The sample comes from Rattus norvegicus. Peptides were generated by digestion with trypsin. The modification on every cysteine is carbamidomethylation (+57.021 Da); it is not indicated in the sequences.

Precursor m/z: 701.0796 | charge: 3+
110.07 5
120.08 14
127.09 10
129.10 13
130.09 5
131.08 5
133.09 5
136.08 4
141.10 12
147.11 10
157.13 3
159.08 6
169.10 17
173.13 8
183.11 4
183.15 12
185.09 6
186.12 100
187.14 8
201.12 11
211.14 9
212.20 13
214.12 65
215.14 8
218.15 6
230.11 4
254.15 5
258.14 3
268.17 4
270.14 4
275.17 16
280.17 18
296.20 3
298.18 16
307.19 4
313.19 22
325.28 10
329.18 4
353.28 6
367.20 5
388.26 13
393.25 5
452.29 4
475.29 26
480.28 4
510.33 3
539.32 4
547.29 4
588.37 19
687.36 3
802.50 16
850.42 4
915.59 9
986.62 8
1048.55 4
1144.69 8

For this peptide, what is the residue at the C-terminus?
Lysine [K].

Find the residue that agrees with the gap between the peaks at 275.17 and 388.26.
Gap: 113.09 | Match: leucine or isoleucine (L/I) | Residue mass: 113.08

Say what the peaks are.
120.08 -> imm F, 129.10 -> y1-H2O, 130.09 -> y1-NH3, 131.08 -> int(SA-CO), 147.11 -> y1, 159.08 -> int(SA), 183.15 -> int(PL-CO), 185.09 -> int(SP), 186.12 -> a2, 187.14 -> int(LT-CO), 201.12 -> y2-NH3, 211.14 -> int(PL), 214.12 -> b2, 215.14 -> int(LT), 218.15 -> y2, 230.11 -> int(SAA), 258.14 -> y3-NH3, 275.17 -> y3, 280.17 -> int(SPL-H2O), 298.18 -> int(SPL), 313.19 -> b3, 329.18 -> int(SLGA), 388.26 -> y4, 475.29 -> y5, 547.29 -> b5, 588.37 -> y6, 802.50 -> y8, 915.59 -> y9, 986.62 -> y10, 1144.69 -> y12

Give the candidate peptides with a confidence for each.
NVVFSPLSISAALTILSLGAK (confident)

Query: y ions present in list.
y1, y2, y3, y4, y5, y6, y8, y9, y10 and y12.

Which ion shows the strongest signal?
m/z 186.12 corresponds to a2, i.e. the first 2 residues (NV), charge 1+, minus CO.

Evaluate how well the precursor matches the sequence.
By calculation the m/z is 701.0804, which means an error of -1.2 ppm.